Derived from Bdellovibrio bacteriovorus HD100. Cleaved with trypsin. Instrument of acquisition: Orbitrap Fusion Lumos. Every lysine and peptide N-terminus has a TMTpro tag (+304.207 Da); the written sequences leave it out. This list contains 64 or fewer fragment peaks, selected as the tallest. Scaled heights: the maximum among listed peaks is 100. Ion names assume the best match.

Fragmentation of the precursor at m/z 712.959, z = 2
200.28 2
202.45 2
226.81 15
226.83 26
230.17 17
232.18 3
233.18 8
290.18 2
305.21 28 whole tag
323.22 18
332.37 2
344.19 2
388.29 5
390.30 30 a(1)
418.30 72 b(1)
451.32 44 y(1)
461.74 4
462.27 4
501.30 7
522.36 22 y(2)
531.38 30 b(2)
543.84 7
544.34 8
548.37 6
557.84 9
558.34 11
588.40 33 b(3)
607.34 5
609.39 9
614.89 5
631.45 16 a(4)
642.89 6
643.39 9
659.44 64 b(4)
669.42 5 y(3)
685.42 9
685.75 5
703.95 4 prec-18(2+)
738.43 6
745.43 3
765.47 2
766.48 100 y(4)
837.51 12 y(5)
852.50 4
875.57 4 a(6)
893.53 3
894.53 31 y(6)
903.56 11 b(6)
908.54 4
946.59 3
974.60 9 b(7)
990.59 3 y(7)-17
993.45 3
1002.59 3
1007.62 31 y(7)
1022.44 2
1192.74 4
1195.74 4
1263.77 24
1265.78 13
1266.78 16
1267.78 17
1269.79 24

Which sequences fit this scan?
ILGAPFAK
Probability: 0.99
Other contenders: none close